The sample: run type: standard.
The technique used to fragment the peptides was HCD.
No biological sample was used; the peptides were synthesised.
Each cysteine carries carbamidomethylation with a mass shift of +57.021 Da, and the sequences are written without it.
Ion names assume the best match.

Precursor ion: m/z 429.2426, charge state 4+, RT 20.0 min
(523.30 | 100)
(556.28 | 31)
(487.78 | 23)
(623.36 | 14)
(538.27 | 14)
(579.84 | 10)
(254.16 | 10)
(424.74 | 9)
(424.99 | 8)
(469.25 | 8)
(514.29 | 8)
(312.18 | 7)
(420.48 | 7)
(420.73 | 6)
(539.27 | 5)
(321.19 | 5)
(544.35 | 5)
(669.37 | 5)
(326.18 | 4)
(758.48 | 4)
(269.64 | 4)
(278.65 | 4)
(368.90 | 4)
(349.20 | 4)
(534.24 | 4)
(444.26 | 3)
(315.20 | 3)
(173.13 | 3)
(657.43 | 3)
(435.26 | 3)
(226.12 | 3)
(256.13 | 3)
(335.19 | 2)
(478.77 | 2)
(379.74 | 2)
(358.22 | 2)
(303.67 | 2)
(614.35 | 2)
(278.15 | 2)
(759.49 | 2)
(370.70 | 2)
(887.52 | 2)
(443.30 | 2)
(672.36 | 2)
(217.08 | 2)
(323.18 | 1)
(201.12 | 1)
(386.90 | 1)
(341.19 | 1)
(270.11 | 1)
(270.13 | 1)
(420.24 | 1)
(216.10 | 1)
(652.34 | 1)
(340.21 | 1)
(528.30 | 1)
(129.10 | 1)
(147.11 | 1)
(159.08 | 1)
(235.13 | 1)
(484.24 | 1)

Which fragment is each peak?
523.30	y10²⁺
556.28	b5
487.78	y9²⁺
623.36	y12²⁺
538.27	b5-H2O
579.84	y11²⁺
254.16	b2
424.74	precursor-H2O⁴⁺
424.99	precursor-H2O⁴⁺ isotope
469.25	b4
514.29	y10-H2O²⁺
544.35	y5
669.37	b6
326.18	b6-H2O²⁺
758.48	y7
269.64	b5-H2O²⁺
278.65	b5²⁺
349.20	y10³⁺
444.26	y8²⁺
315.20	y3
657.43	y6
435.26	y8-H2O²⁺
226.12	b4-H2O²⁺
335.19	b6²⁺
478.77	y9-H2O²⁺
379.74	y7²⁺
614.35	y12-H2O²⁺
370.70	b7²⁺
887.52	y8
443.30	y4
217.08	SE internal
323.18	b3-H2O
201.12	y2-NH3
386.90	y11³⁺
341.19	b3
270.13	b5-NH3²⁺
216.10	SQ internal
652.34	b6-NH3
129.10	y1-H2O
147.11	y1
159.08	AS internal
235.13	b4²⁺

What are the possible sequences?
RPSQSIASETLTKPAK
Match probability: 99%
Competing matches: nothing close

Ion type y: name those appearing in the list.
y1, y3, y4, y5, y6, y7, y8, y9, y10, y11 and y12.

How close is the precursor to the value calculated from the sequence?
The calculated value is m/z 429.2428, and the resulting error is -0.5 ppm.